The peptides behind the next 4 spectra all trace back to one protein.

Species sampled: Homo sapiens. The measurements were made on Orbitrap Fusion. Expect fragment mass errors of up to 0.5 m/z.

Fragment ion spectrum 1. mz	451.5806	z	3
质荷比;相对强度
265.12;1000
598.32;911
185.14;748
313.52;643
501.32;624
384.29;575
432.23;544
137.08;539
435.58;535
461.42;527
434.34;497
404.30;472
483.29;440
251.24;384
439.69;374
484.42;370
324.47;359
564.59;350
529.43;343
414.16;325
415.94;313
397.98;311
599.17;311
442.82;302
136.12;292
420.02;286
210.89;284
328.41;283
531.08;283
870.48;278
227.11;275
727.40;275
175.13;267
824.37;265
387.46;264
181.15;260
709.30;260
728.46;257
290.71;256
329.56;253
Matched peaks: 185.14 [y(1)+], 265.12 [b(4)++], 290.71 [y(5)-H2O++], 313.52 [b(5)++], 384.29 [y(3)+], 404.30 [a(3)+], 432.23 [b(3)+], 435.58 [b(7)++], 461.42 [y(8)++], 483.29 [y(4)+], 529.43 [b(4)+], 598.32 [y(5)+], 599.17 [y(5)+ iso1], 727.40 [y(6)+], 824.37 [y(7)+], 870.48 [b(7)+]
Best hit: R[+10.0083]K[+8.0142]EPPEDVAQR[+10.0083] (high, 99%)

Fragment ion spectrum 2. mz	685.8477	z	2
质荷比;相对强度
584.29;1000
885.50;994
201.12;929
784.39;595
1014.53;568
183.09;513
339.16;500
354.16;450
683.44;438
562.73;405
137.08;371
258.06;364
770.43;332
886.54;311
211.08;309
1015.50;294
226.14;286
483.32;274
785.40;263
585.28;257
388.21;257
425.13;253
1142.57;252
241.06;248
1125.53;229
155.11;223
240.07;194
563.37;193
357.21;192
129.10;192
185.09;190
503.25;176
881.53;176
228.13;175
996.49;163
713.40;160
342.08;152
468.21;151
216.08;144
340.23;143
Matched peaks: 137.08 [y(1)-H2O+], 155.11 [y(1)+], 201.12 [a(2)+], 211.08 [b(2)-H2O+], 226.14 [y(2)+], 339.16 [b(3)-H2O+], 342.08 [y(7)++], 354.16 [y(4)+], 357.21 [b(3)+], 468.21 [b(4)-H2O+], 483.32 [y(5)+], 584.29 [y(6)+], 585.28 [y(6)+ iso1], 683.44 [y(7)+], 784.39 [y(8)+], 785.40 [y(8)+ iso1], 885.50 [y(9)+], 886.54 [y(9)+ iso1], 996.49 [y(10)-H2O+], 1014.53 [y(10)+], 1015.50 [y(10)+ iso1], 1125.53 [y(11)-NH3+], 1142.57 [y(11)+]
Best hit: EVQETTVTEGAAK[+8.0142] (high, 99%)

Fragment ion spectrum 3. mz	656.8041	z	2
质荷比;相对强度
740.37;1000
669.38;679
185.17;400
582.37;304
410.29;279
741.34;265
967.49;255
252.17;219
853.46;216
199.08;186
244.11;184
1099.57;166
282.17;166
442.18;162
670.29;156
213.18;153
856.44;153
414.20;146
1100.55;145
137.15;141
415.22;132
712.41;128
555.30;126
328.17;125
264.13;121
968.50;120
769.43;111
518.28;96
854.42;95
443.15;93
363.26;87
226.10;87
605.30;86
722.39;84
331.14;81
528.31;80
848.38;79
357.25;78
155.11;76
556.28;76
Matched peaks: 185.17 [y(1)+], 199.08 [b(2)-H2O+], 264.13 [y(2)-H2O+], 282.17 [y(2)+], 328.17 [b(3)-H2O+], 410.29 [y(3)+], 442.18 [b(4)-H2O+], 555.30 [b(5)-H2O+], 582.37 [y(5)+], 669.38 [y(6)+], 670.29 [y(6)+ iso1], 722.39 [y(7)-H2O+], 740.37 [y(7)+], 741.34 [y(7)+ iso1], 853.46 [y(8)+], 854.42 [y(8)+ iso1], 967.49 [y(9)+], 968.50 [y(9)+ iso1]
Best hit: ESENLASGDQPR[+10.0083] (high, 99%)

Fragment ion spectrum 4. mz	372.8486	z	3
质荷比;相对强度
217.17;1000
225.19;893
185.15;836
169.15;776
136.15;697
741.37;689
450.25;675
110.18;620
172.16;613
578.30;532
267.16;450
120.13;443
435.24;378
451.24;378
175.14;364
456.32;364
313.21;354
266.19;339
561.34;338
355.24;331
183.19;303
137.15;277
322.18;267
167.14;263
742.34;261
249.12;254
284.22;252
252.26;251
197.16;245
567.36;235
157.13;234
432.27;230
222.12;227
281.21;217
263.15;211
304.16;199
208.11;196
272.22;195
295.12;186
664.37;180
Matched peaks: 110.18 [imm. H], 136.15 [imm. Y], 157.13 [y(2)++], 167.14 [y(1)-H2O+], 185.15 [y(1)+], 217.17 [a(2)+], 295.12 [y(2)-H2O+], 313.21 [y(2)+], 432.27 [y(3)-H2O+], 450.25 [y(3)+], 578.30 [y(4)+], 741.37 [y(5)+], 742.34 [y(5)+ iso1]
Best hit: MLMYQHQR[+10.0083] (high, 99%)

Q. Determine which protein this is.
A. tRNA (guanine(26)-N(2))-dimethyltransferase (TRMT1, Q9NXH9).

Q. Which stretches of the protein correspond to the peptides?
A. EVQETTVTEGAAK (51-63), ESENLASGDQPR (131-142), MLMYQHQR (215-222), RKEPPEDVAQR (587-597).

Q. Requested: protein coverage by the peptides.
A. A total of 44 of 659 residues (7%).